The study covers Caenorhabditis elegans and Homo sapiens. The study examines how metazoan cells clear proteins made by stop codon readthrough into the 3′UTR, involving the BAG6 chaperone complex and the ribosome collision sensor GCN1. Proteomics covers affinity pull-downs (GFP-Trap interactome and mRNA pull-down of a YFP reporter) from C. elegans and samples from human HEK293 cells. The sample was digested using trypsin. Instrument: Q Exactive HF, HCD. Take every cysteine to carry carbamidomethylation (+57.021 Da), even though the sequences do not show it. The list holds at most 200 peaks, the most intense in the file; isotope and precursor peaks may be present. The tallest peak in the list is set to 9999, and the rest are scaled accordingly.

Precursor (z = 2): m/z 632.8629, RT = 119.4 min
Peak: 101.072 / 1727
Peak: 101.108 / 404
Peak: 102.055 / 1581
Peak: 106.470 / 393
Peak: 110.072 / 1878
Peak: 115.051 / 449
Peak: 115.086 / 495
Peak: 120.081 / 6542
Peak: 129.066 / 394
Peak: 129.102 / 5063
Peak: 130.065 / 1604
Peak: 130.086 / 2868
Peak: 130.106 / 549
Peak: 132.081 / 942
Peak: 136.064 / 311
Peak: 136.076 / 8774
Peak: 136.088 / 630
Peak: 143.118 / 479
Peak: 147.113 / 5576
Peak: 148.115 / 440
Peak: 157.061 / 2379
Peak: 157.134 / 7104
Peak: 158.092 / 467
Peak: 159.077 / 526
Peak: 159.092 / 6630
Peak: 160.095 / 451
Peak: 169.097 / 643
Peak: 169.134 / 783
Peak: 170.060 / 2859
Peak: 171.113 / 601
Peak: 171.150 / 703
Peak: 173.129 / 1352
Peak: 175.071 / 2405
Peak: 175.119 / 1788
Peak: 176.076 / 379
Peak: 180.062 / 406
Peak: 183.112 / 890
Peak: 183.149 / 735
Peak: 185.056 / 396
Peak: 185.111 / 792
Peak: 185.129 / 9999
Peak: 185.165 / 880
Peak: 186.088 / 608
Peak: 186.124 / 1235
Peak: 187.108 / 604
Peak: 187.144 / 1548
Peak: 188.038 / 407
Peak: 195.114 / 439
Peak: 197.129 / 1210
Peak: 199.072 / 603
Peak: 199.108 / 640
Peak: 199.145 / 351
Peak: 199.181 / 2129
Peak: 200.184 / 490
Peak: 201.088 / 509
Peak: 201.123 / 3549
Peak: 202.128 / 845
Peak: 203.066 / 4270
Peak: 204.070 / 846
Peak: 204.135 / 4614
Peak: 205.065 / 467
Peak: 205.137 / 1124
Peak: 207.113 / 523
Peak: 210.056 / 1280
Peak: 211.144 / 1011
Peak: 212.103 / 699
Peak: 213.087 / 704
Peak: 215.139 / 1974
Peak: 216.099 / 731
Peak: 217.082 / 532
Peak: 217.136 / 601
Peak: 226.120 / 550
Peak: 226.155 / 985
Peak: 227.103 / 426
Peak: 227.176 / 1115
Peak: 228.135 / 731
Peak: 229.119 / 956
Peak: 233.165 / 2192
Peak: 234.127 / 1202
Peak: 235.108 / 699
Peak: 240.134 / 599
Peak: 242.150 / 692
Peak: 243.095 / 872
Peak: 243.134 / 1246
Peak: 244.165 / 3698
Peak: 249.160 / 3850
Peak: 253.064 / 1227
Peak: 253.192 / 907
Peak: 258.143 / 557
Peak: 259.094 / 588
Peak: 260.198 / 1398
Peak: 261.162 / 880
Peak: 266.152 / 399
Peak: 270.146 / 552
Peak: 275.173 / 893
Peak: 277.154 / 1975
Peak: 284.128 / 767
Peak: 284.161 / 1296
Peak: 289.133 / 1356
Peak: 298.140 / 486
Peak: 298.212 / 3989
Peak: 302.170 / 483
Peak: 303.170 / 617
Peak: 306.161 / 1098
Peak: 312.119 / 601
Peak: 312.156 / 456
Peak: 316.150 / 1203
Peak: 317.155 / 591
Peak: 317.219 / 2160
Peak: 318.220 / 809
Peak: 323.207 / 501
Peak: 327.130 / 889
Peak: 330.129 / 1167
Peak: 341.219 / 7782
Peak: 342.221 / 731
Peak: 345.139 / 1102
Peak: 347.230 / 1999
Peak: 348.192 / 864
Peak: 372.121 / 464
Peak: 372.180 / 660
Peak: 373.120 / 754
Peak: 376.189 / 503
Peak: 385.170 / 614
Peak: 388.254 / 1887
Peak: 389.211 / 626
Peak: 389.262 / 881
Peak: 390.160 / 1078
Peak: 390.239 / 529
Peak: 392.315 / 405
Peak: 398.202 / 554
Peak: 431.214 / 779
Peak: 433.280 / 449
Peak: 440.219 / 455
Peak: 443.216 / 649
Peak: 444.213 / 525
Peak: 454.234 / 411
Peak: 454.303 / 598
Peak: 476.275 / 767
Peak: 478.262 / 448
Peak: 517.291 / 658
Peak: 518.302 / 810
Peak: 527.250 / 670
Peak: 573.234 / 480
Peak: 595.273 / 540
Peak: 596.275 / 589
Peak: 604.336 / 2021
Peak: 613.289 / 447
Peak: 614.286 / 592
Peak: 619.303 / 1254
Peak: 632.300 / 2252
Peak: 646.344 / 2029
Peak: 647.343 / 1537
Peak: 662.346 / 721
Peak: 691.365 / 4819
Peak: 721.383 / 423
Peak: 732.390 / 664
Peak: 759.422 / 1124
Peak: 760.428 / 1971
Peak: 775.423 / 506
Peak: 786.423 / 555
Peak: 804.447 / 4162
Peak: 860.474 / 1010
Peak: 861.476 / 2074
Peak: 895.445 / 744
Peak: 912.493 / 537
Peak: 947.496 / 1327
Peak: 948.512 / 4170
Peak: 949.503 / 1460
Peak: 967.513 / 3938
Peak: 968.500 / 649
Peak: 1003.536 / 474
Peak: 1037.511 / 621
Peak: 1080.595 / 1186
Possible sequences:
1. ALLYLSGAESLK - 99%
Modified residues: none; Chemical formula: C58H97N13O18; Monoisotopic mass: 1263.7075 Da; Backbone bonds with an ion: 9 of 11; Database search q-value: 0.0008; Species: Caenorhabditis elegans; Neutral mass: 1263.711 Da; Residues whose order the peaks leave open: A1-L2, G7-A8
Matched peaks:
185.129 → b2
136.076 → imm Y
157.134 → a2
147.113 → y1
129.102 → y1-H2O
691.365 → y7
804.447 → y8
298.212 → b3
967.513 → y9
130.086 → y1-NH3
604.336 → y6
347.230 → y3
102.055 → imm E
949.503 → y9-H2O
260.198 → y2
1080.595 → y10
345.139 → internal SGAE
476.275 → y4
216.099 → internal SGA
130.106 → y1-H2O 13C
390.239 → internal LLY
148.115 → y1 13C
101.108 → imm K
Likely co-fragmented peptide: SDISTLEEALGK (2+), giving b2 203.066, y2 204.135, b3 316.150, y3 317.219, y4 388.254, y6 646.344, y8 860.474